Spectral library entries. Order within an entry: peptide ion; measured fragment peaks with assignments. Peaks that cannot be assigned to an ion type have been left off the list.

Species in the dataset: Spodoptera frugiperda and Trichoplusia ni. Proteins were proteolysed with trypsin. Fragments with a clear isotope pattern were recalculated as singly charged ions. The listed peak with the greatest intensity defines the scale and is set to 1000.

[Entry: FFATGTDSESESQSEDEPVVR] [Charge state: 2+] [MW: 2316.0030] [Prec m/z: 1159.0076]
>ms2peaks
120.081 329 imm(F)
175.120 189 y1
267.150 521 a2
274.188 112 y2
295.144 423 b2
470.309 875 y4
599.351 844 y5
1058.511 100 y9
1145.545 1000 y10
1361.614 787 y12
1577.692 142 y14
Confidence: very strong

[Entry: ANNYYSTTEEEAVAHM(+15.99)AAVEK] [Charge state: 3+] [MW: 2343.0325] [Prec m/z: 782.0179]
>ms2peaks
129.102 86 y1-H2O
136.076 531 imm(Y)
147.113 286 y1
169.061 200 b2-NH3
186.088 943 b2
229.093 115 int(NN)
231.096 63 int(TE)
250.118 528 int(NY-CO)
258.146 213 y2-H2O
276.156 375 y2
278.114 203 int(NY)
283.106 114 b3-NH3
300.130 656 b3
360.141 64 int(TEE)
375.223 118 y3
435.198 210 a4
446.265 94 y4
463.193 195 b4
517.302 114 y5
600.336 211 y6-CH4SO
664.340 110 y6
737.399 213 y7-CH4SO
801.392 395 y7
808.432 417 y8-CH4SO
872.425 906 y8
907.508 113 y9-CH4SO
941.438 435 y17^2
971.499 268 y9
1042.535 422 y10
1107.584 122 y11-CH4SO
1171.586 397 y11
1236.618 106 y12-CH4SO
1300.631 199 y12
1429.657 84 y13
1530.722 459 y14
1631.771 307 y15
1718.798 1000 y16
1817.849 389 y17-CH4SO
Confidence: very strong

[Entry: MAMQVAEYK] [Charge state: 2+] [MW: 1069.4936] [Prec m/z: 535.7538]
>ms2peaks
129.103 32 y1-H2O
136.076 59 imm(Y)
147.112 116 y1
175.090 677 a2
203.085 492 b2
300.156 26 int(VAE)
310.177 352 y2
331.143 75 int(AMQ)
359.175 91 int(MQV)
421.209 95 y3-H2O
430.212 91 int(AMQV)
434.713 33 y7^2
439.222 108 y3
510.256 393 y4
609.326 472 y5
719.374 30 y6-H2O
720.357 250 y6-NH3
737.385 491 y6
868.423 1000 y7
939.462 788 y8
Confidence: very strong